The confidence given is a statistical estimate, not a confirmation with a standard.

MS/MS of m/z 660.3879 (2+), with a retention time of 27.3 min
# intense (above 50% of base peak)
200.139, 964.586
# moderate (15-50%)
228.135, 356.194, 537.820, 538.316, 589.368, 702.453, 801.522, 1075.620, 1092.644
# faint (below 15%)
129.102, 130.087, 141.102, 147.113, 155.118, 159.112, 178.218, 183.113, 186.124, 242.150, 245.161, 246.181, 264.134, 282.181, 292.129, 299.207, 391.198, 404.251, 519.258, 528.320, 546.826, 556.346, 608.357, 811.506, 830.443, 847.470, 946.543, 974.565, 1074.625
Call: NIQYVLK(cam)SAVK, moderate, 75%
Fragment annotation: y1-H2O = 129.102; y1-NH3 = 130.087; y1 = 147.113; a2 = 200.139; b2 = 228.135; internal-IQ = 242.150; y2 = 246.181; internal-QY-CO = 264.134; internal-QY = 292.129; y3-H2O = 299.207; b3 = 356.194; internal-QYV = 391.198; y4 = 404.251; b4 = 519.258; y9-H2O^2 = 537.820; y9-NH3^2 = 538.316; y9^2 = 546.826; y5 = 589.368; y6 = 702.453; y7 = 801.522; y8 = 964.586; y9-H2O = 1074.625; y9-NH3 = 1075.620; y9 = 1092.644

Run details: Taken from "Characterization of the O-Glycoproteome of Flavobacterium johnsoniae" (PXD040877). The sample derives from Flavobacterium johnsoniae UW101. The protease used was trypsin. The experiment used Orbitrap Fusion Lumos as its mass spectrometer.